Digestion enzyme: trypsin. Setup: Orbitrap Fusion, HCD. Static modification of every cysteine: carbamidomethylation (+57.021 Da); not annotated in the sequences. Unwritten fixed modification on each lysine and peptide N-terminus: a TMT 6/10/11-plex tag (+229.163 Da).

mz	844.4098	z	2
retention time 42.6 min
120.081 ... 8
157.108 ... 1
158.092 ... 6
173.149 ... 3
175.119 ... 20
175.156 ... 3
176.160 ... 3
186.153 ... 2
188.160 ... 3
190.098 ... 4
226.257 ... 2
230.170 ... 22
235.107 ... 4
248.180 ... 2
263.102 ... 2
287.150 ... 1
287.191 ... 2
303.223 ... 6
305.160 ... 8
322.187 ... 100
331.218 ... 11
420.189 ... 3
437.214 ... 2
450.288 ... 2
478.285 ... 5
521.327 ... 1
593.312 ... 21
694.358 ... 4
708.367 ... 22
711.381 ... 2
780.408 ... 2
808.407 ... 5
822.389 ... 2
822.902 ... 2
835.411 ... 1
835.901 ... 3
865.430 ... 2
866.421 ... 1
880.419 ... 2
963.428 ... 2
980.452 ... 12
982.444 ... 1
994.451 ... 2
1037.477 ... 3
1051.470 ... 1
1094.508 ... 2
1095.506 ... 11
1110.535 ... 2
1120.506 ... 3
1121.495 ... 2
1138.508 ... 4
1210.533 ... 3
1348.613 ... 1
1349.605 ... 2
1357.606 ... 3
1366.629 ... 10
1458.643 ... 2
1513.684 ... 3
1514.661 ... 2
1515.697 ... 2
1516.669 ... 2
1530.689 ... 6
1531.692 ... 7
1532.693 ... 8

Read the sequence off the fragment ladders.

The precursor at m/z 844.4098 with charge 2+ has a neutral mass of 1686.805 Da.

Here is the y series, read from the C-terminus and starting from water plus a proton (19.018):
y1 175.119: +156.101 = R
y2 322.187: +147.068 = F
y3 437.214: +115.027 = D
y ion 708.367: +271.153 = an unresolved gap
y ion 880.419: +172.052 = perhaps D + G (order unknown)
y ion 994.451: +114.032 = N
y ion 1095.506: +101.055 = T
y ion 1210.533: +115.027 = D
y ion 1357.606: +147.073 = F
Intact peptide (MH+) less the final y ion: 330.21 = T with the terminal +229.16

b ladder, read from the N-terminal end, beginning with a proton (1.007):
b1 331.218: +330.211 = T with the terminal +229.16
b2 478.285: +147.067 = F
b3 593.312: +115.027 = D
b4 694.358: +101.046 = T
b5 808.407: +114.049 = N
b6 865.430: +57.023 = G
b7 980.452: +115.022 = D
b8 1037.477: +57.025 = G
b9 1138.508: +101.031 = T
b11 1366.629: +228.121 = perhaps D + L/I, or E + V (order unknown)
b12 1513.684: +147.055 = F
Delta (MH+ - H2O - last b): 156.12 = R

Across the two ladders, b 1138.508 to the complement of y 437.214: 113.10 = L/I

The spectrum matches TFDTNGDGTIDFR, whose calculated mass is 1686.805 Da. These steps cannot tell L from I.

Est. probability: 99%
Fragment matches: 175.119 is y1, 322.187 is y2, 437.214 is y3, 708.367 is y6, 880.419 is y8, 994.451 is y9, 1095.506 is y10, 1210.533 is y11, 1357.606 is y12, 331.218 is b1, 478.285 is b2, 593.312 is b3, 694.358 is b4, 808.407 is b5, 865.430 is b6, 980.452 is b7, 1037.477 is b8, 1138.508 is b9, 1366.629 is b11, 1513.684 is b12, 157.108 is y1-18, 158.092 is y1-17, 305.160 is y2-17, 420.189 is y3-17, 963.428 is b7-17, 1120.506 is b9-18, 1121.495 is b9-17, 1348.613 is b11-18, 1349.605 is b11-17, 303.223 is a1, 450.288 is a2, 780.408 is a5, 835.411 is precursor-18(2+), 835.901 is precursor-17(2+), 235.107 is int FD-28, 263.102 is int FD, 120.081 is immonium F, 230.170 is intact tag